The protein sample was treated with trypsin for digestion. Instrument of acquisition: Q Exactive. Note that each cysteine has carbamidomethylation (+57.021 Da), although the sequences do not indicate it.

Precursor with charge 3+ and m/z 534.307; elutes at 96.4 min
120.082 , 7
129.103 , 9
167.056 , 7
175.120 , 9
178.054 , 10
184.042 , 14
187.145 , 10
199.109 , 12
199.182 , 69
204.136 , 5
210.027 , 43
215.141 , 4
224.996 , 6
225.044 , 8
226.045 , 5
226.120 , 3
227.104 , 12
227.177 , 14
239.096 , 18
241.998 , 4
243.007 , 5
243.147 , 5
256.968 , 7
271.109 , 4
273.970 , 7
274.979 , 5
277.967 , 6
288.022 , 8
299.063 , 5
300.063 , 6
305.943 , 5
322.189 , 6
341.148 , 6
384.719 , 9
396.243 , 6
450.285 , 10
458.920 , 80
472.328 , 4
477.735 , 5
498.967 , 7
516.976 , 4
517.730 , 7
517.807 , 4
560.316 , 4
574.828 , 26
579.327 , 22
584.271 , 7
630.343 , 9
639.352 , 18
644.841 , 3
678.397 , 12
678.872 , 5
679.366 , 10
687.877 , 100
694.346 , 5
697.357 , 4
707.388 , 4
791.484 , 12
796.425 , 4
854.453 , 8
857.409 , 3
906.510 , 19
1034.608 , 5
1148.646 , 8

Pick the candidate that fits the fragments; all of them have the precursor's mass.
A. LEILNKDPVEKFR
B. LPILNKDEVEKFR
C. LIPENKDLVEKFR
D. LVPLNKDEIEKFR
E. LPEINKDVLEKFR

C, i.e. LIPENKDLVEKFR.

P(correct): 0.99
Peak identities: 120.082 (F immonium); 175.120 (y1); 199.109 (internal PE-CO); 199.182 (a2); 227.104 (internal PE); 227.177 (b2); 243.147 (internal NK); 322.189 (y2); 341.148 (internal PEN); 396.243 (y6++); 450.285 (y3); 458.920 (y11+++); 517.807 (y8++); 574.828 (y9++); 579.327 (y4); 584.271 (internal PENKD); 630.343 (y10-H2O++); 639.352 (y10++); 678.397 (y5); 678.872 (y11-H2O++); 679.366 (y11-NH3++); 687.877 (y11++); 697.357 (internal PENKDL); 791.484 (y6); 906.510 (y7); 1034.608 (y8); 1148.646 (y9)